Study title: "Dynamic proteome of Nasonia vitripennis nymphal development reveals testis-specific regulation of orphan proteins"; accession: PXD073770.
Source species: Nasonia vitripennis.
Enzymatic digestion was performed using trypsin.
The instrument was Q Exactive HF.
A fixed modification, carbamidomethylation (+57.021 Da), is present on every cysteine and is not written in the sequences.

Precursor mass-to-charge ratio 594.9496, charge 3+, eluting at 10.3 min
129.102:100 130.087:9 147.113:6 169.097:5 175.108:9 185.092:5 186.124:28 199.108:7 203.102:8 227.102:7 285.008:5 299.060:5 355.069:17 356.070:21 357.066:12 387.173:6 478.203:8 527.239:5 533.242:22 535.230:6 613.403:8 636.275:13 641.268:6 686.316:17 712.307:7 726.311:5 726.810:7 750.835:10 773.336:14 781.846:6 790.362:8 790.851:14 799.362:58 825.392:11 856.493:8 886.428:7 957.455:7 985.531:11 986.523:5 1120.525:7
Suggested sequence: GKPEGGHYALHTCNNK
Estimated confidence: 0.99
Could also be: nothing close
Modifications: only the fixed ones | Molecular formula: C75H115N25O24S | Share of listed intensity explained: 70% | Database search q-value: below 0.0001 | Source protein: Fascin-like domain-containing protein (100120455, A0A7M7G902) | Taxon: Nasonia vitripennis | Neutral mass: 1781.827 Da | Residues whose order the peaks leave open: G1-K2, G5-H7, C13-N15
Annotation: 129.10 is y1-H2O, 799.36 is y14 2+, 186.12 is b2, 533.24 is y14 3+, 686.32 is y12 2+, 773.34 is y6, 790.85 is y14-NH3 2+, 636.28 is y5, 750.84 is y13 2+, 130.09 is y1-NH3, 478.20 is internal PEGGH, 790.36 is y14-H2O 2+, 1120.53 is y9, 199.11 is internal PE-CO, 227.10 is internal PE, 957.46 is y8, 886.43 is y7, 387.17 is y6 2+, 641.27 is internal PEGGHY, 535.23 is y4, 147.11 is y1, 169.10 is b2-NH3